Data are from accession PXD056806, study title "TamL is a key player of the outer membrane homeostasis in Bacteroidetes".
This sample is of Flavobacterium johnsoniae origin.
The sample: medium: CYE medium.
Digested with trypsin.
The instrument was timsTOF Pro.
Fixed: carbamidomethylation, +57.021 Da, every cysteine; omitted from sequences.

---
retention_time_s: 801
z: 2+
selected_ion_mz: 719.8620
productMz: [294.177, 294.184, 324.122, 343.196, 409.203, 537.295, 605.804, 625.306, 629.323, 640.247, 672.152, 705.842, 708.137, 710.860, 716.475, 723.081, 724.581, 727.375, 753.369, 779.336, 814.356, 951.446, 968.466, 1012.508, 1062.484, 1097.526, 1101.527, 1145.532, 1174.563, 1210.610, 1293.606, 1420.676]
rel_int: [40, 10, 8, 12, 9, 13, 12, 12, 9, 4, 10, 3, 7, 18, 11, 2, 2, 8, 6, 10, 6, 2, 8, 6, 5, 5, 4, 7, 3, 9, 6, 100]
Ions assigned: 294.184 is y2 +FK; 409.203 is y3 +D; 537.295 is y4 +K; 753.369 is y6 +SE; 968.466 is y8 +TN; 343.196 is b3 +QTI; 1145.532 is b10; 951.446 is y8-NH3; 1293.606 is y11-NH3; 1012.508 is b9-H2O; 710.860 is precursor-H2O++
First choice: QTIQTNSEKDFK (confident)
Modified residues: none
Formula: C61H99N17O23
Calculated monoisotopic mass: 1437.7100 Da
Intensity explained: 26%
From protein: histidine kinase (SAMN05444388_111136, A0A1M5THU2)
Protein positions: 70-81